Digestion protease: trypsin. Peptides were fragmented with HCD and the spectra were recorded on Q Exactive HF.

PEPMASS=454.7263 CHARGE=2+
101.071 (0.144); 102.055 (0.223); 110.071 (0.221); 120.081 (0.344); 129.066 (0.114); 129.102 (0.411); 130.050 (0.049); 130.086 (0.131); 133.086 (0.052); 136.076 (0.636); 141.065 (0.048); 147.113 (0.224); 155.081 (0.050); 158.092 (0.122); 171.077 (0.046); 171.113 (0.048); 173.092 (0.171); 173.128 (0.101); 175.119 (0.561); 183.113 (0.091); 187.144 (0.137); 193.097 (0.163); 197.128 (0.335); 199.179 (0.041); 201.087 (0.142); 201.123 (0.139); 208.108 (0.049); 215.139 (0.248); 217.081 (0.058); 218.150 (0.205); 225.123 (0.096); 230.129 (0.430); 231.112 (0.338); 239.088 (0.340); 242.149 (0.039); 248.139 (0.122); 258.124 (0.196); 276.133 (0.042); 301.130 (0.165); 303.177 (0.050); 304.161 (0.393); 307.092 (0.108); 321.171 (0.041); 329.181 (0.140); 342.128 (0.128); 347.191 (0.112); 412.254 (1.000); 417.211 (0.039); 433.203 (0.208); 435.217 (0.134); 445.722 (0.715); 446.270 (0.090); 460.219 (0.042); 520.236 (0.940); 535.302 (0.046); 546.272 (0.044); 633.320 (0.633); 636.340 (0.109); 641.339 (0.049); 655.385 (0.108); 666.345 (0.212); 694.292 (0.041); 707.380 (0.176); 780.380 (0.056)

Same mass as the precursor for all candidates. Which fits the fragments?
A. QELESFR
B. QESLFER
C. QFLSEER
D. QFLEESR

QFLSEER (C).

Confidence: near certain, 99%
Peak assignments:
y4+: 520.236
parent-H2O++: 445.722
y5+: 633.320
y1+: 175.119
y2+: 304.161
Imm-F: 120.081
Imm-E: 102.055
y3+: 433.203
b2-H2O+: 258.124
a1+: 101.071
y1-NH3+: 158.092
a2+: 248.139
y6+: 780.380
b2+: 276.133